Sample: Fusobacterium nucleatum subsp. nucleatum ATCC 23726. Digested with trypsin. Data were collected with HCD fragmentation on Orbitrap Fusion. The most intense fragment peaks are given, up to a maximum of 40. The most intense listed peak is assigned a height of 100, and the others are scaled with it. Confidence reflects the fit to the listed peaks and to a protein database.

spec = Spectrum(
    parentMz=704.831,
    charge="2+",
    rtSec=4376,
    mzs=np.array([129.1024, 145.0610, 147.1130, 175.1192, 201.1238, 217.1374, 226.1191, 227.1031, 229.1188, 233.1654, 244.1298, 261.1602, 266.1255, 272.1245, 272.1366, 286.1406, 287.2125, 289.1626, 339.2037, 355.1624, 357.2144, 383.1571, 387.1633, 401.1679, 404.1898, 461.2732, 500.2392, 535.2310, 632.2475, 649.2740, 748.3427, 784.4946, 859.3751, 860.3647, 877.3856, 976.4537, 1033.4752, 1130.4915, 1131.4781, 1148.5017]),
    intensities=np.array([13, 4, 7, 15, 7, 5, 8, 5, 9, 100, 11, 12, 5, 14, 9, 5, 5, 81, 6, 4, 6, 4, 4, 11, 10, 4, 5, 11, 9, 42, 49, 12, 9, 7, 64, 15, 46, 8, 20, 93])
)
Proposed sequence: FLN(+0.98)GVEVNMDNR
Estimated confidence: 99%
Mods: deamidation on N3; Formula: C59H93N17O21S; Theoretical neutral mass: 1407.6453 Da; Matched intensity: 86%; Bond coverage: 10 of 11; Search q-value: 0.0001; From protein: Outer membrane protein (HMPREF0397_1296, D5RDL1); Neutral mass: 1407.647 Da
Fragment ions: {"233.1654": "a2", "1148.5017": "y10", "289.1626": "y2", "877.3856": "y7", "748.3427": "y6", "1033.4752": "y9", "649.2740": "y5", "1131.4781": "y10-NH3", "976.4537": "y8", "175.1192": "y1", "272.1245": "internal N(+0.98)GV", "261.1602": "b2", "401.1679": "internal N(+0.98)GVE", "535.2310": "y4", "404.1898": "y3", "632.2475": "y5-NH3", "272.1366": "y2-NH3", "859.3751": "y7-H2O", "229.1188": "internal LN(+0.98)", "1130.4915": "y10-H2O", "201.1238": "internal LN(+0.98)-CO", "860.3647": "y7-NH3", "286.1406": "internal LN(+0.98)G", "387.1633": "y3-NH3"}